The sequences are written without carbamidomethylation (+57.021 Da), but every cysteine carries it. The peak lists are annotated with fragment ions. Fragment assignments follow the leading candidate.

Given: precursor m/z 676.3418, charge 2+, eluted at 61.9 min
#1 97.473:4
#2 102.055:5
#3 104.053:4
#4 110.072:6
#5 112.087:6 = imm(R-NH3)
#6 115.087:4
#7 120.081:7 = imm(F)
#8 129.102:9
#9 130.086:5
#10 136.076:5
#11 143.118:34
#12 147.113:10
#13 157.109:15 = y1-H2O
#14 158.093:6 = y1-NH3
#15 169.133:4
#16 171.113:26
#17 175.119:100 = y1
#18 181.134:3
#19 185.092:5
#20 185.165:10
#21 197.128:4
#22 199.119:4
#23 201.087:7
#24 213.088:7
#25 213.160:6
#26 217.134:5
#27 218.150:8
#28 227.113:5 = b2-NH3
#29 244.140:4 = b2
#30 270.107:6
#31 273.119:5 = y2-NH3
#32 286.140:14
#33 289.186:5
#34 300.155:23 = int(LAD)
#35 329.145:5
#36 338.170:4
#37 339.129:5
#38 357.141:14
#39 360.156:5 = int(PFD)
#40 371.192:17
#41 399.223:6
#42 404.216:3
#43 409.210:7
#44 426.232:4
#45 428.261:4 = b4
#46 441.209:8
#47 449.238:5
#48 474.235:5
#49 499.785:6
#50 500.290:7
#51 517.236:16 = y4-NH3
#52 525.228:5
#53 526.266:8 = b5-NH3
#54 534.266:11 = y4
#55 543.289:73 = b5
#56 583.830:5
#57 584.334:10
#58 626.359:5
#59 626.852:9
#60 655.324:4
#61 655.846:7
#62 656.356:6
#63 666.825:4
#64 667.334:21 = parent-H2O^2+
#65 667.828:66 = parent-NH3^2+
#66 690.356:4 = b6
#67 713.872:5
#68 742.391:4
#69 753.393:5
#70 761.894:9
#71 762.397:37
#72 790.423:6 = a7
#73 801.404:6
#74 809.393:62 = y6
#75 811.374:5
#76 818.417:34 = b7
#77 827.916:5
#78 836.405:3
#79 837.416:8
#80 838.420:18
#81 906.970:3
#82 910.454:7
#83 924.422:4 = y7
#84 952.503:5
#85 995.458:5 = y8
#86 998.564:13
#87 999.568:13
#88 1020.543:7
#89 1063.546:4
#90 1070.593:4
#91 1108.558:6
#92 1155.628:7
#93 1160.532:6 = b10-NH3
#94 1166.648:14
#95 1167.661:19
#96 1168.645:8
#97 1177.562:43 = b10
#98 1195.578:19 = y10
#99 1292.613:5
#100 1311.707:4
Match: RSLADFQPFDR [secure]
Modified residues: none | Calculated monoisotopic mass: 1350.6680 Da | Precursor error: +0.7 ppm | Backbone bonds with an ion: 8 of 10 | Neutral mass: 1350.669 Da | Residues whose order the peaks leave open: P8-D10

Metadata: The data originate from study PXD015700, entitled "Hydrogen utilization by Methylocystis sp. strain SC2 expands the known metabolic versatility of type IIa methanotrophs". The material is from Methylocystis hydrogenophila. Sample conditions: strain: SC2; material: cells. Digestion: trypsin. Instrument = Q Exactive.